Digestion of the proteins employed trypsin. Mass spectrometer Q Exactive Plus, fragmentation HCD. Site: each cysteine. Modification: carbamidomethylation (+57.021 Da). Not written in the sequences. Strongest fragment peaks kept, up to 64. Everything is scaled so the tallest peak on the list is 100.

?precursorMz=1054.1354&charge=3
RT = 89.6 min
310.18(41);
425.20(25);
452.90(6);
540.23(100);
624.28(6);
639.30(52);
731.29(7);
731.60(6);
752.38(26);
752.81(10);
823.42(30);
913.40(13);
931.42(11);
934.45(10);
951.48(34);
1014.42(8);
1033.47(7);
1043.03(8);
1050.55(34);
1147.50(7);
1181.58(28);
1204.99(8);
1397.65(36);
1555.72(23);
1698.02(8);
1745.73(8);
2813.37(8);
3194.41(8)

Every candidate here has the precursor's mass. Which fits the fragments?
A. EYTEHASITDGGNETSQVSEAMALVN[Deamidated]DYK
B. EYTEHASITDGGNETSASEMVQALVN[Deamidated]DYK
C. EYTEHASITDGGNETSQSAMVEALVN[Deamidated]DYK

Answer: B (EYTEHASITDGGNETSASEMVQALVN[Deamidated]DYK). Match counts for b and y ions: 11 for A, 15 for B and 11 for C.

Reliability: 0.99
Interpreted peaks: 310.18 (y(2)); 425.20 (y(3)); 540.23 (y(4)); 639.30 (y(5)); 731.29 (b(6)); 752.38 (y(6)); 752.81 (b(14)++); 823.42 (y(7)); 913.40 (b(8)-H2O); 931.42 (b(8)); 934.45 (y(8)-NH3); 951.48 (y(8)); 1050.55 (y(9)); 1147.50 (b(10)); 1181.58 (y(10)); 1397.65 (y(12)); 1555.72 (y(14)); 1745.73 (b(17)-H2O)